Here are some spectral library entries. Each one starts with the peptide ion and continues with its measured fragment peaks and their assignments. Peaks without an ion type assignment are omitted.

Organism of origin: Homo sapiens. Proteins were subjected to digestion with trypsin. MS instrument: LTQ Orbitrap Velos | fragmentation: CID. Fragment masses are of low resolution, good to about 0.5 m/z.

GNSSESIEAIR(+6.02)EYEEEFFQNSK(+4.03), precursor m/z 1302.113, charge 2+
627.42:0.225 y(5)
774.37:0.406 y(6)
903.52:0.328 y(7)
904.49:0.183 y(7) iso1
1032.42:0.322 y(8)
1065.20:0.600 y(17)^2+
1150.56:0.481 b(11)
1161.43:0.176 y(9)
1216.61:0.176 y(20)^2+
1251.55:0.216 a(12)
1414.64:0.175 a(13)
1442.54:0.332 b(13)
1453.69:0.249 y(11)
1454.76:0.187 y(11) iso1
1571.60:0.923 b(14)
1572.58:0.512 b(14) iso1
1615.67:0.694 y(12)
1616.72:0.417 y(12) iso1
1700.65:0.646 b(15)
1701.65:0.647 b(15) iso1
1728.73:0.260 y(13)
1799.79:0.305 y(14)
1800.91:0.379 y(14) iso1
1829.71:1.000 b(16)
1830.68:0.731 b(16) iso1
1928.70:0.233 y(15)
1976.75:0.889 b(17)
1977.80:0.455 b(17) iso1
Assignment confidence: 0.99